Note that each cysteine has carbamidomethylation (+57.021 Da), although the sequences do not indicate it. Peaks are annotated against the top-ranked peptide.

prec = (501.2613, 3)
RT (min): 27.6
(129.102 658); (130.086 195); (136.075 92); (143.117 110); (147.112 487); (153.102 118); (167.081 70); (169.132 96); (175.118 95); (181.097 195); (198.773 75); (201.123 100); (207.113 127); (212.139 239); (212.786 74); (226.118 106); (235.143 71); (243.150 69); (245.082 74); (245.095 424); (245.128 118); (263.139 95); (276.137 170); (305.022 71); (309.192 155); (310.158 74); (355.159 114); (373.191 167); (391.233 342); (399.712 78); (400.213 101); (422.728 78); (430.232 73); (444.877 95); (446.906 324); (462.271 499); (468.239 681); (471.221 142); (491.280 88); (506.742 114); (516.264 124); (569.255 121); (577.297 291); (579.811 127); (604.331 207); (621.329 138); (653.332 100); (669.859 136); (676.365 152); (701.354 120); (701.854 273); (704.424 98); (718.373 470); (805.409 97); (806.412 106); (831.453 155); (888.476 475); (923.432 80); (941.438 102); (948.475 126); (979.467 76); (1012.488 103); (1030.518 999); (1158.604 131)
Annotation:
y1-H2O	129.10
y1-NH3	130.09
y1	147.11
a2	169.13
int. PQE	355.16
int. PM[Oxidation]K	373.19
y3	391.23
y4	462.27
y12³⁺	468.24
int. PQEVD	569.26
y5	577.30
y10²⁺	579.81
y11-CH4SO²⁺	621.33
y11²⁺	653.33
y12-CH4SO²⁺	669.86
y6	676.37
y12²⁺	701.85
y7	805.41
y9	1030.52
y10	1158.60
Possible sequences:
* VPM[Oxidation]KPQEVDAPFK - 0.99
Formula: C68H108N16O20S; Theoretical neutral mass: 1500.7647 Da; Intensity explained: 49%; Cleavages seen: 10 of 12; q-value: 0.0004; From protein: Chromosomal replication initiator protein DnaA (dnaA, A5FP28); Residues: 103-115; Measured neutral mass: 1500.762 Da; Order not shown by the fragments: P5-Q6, P11-F12
Further peaks fit a co-eluting peptide: LGINTEQVK, 2+, precursor 501.28. Ions: y5 604.33, y6 718.37, y7 831.45, y8 888.48

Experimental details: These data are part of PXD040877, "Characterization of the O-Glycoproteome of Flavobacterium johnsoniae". The biological material was derived from Flavobacterium johnsoniae UW101. Cleaved with trypsin. The instrument in this experiment was Orbitrap Fusion Lumos.